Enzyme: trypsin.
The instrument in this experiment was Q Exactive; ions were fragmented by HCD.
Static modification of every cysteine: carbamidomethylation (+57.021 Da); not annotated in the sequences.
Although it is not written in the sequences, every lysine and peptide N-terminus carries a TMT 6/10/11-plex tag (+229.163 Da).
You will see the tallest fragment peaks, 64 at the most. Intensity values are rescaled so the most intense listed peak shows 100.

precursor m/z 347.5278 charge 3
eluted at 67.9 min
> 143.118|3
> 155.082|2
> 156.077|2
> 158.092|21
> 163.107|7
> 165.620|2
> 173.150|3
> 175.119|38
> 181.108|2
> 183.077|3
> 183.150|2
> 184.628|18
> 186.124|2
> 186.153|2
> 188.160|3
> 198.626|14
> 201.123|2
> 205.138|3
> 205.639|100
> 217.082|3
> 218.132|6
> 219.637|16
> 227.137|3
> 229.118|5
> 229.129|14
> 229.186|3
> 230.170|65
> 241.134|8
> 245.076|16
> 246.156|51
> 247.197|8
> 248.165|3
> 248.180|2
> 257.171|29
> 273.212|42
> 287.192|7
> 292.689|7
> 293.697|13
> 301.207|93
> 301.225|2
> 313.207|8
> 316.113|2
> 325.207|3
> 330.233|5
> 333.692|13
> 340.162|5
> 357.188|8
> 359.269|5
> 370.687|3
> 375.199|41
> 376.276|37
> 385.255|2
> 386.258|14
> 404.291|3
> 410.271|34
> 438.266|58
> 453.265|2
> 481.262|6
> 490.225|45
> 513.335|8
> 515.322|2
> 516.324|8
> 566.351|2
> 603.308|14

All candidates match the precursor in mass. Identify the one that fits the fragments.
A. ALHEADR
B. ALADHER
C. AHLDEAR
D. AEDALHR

It is C, AHLDEAR. Per candidate, the matched b and y ions number 4 for A, 3 for B, 10 for C and 3 for D.

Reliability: very strong, 99%
Ion assignments: 175.119 y1, 246.156 y2, 375.199 y3, 490.225 y4, 603.308 y5, 370.687 y6++, 301.207 b1, 438.266 b2, 219.637 b2++, 333.692 b4++, 158.092 y1-NH3, 229.129 y2-NH3, 357.188 y3-H2O, 273.212 a1, 410.271 a2, 201.123 int. LD-CO, 217.082 int. DE-CO, 229.118 int. LD, 245.076 int. DE, 316.113 int. DEA, 230.170 whole tag